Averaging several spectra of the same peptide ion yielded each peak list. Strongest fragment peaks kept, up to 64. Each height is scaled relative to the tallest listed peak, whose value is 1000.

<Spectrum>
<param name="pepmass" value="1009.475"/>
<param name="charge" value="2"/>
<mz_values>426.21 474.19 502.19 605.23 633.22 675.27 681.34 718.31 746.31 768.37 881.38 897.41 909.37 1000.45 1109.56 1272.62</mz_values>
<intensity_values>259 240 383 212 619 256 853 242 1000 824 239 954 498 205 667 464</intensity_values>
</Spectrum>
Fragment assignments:
| m/z | ion |
|---|---|
| 746.31 | b6 |
| 897.41 | y9 |
| 681.34 | y7 |
| 768.37 | y8 |
| 1109.56 | y11 |
| 633.22 | b5 |
| 909.37 | b7 |
| 1272.62 | y12 |
| 502.19 | b4 |
| 426.21 | y4 |
| 718.31 | a6 |
| 474.19 | a4 |
| 881.38 | a7 |
| 605.23 | a5 |
| 1000.45 | parent-18^2+ |
Candidate: ADEWMLYVIESPSAHGGR - 90%
Molecular formula: C89H132N24O28S | Monoisotopic mass: 2016.9364 Da | Explained intensity: 97%

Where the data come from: Sample organism: Zea mays. MS2 fragmentation method: CID.